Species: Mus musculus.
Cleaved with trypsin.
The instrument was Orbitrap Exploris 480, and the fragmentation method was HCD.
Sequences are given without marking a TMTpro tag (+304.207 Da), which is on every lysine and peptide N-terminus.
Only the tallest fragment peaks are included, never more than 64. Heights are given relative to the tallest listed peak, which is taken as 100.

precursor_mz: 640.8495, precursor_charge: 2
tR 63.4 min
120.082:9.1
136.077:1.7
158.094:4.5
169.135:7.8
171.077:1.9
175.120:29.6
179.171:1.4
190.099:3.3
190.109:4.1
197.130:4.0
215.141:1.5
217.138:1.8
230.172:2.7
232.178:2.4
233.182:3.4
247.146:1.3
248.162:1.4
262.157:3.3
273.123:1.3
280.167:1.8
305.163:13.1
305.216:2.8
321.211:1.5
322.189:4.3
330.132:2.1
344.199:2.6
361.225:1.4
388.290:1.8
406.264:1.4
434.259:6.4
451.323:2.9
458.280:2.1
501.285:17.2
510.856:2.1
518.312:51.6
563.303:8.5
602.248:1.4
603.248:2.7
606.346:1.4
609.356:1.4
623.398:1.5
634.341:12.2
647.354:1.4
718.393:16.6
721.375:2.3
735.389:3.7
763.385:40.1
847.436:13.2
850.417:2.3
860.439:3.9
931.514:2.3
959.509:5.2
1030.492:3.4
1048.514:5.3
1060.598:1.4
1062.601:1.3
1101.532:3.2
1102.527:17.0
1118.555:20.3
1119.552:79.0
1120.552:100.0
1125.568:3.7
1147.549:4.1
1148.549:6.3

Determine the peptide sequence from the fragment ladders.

The precursor at m/z 640.8495 with charge 2+ has a neutral mass of 1279.684 Da.

From a start of water plus a proton (19.018), the y ions read from the C-terminal end:
y1 175.120: +156.102 = R
y2 322.189: +147.069 = F
y4 518.312: +196.123 = a gap that may be P + V (this step gives no order)
y5 647.354: +129.042 = E
y6 718.393: +71.039 = A
y7 847.436: +129.043 = E
The gap from the last y ion to the whole peptide (MH+) is 433.26, which corresponds to E with the terminal +304.21

For the b series, read from the N-terminus and start from a proton (1.007):
b1 434.259: +433.252 = E with the terminal +304.21
b2 563.303: +129.044 = E
b3 634.341: +71.038 = A
b4 763.385: +129.044 = E
b5 860.439: +97.054 = P
b6 959.509: +99.070 = V
Delta (MH+ - H2O - last b): 303.17 = a gap that may be F + R (this step gives no order)

So the match is EEAEPVFR, and its mass works out to 1279.673 Da.

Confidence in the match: secure, 99%
Peak identities:
120.082 → immonium F
158.094 → y1-NH3
169.135 → int PV-CO
175.120 → y1
197.130 → int PV
247.146 → int VF
305.163 → y2-NH3
305.216 → cleaved tag
322.189 → y2
330.132 → int EAE
344.199 → int PVF
406.264 → a1
434.259 → b1
501.285 → y4-NH3
518.312 → y4
563.303 → b2
606.346 → a3
634.341 → b3
647.354 → y5
718.393 → y6
735.389 → a4
763.385 → b4
847.436 → y7
860.439 → b5
931.514 → a6
959.509 → b6